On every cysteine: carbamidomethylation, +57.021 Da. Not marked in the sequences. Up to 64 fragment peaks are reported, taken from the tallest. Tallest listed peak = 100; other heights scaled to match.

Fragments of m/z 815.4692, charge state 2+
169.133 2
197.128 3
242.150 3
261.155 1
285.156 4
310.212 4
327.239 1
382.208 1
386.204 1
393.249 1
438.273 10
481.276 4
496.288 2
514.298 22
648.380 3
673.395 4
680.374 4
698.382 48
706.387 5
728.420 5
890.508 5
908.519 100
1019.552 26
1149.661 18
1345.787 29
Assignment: [Carbamyl]-LQPVLQPLPSPGVGGK [40%]
Ion assignments: 908.519 = y10, 698.382 = y8, 1345.787 = y14, 1019.552 = y11-NH3, 514.298 = y6, 1149.661 = y12, 438.273 = int(QPVL), 728.420 = y15-H2O 2+, 890.508 = y10-H2O, 285.156 = b2, 481.276 = b4, 310.212 = int(PVL), 673.395 = y14 2+, 680.374 = y8-H2O, 197.128 = int(PV), 242.150 = int(LQ), 169.133 = int(PV-CO), 261.155 = y3, 382.208 = b3

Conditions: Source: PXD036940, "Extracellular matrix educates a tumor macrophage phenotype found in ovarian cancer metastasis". Biological source: Homo sapiens. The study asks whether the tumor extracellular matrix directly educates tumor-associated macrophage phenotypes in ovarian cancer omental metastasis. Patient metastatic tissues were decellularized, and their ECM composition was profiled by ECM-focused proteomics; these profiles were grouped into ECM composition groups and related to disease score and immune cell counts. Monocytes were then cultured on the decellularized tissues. Sample conditions: clinical group: ovarian cancer metastasis; extract: ECM enrichment, urea solubilization, trypsin digest. The proteins were cleaved with trypsin. Data were collected on Q Exactive.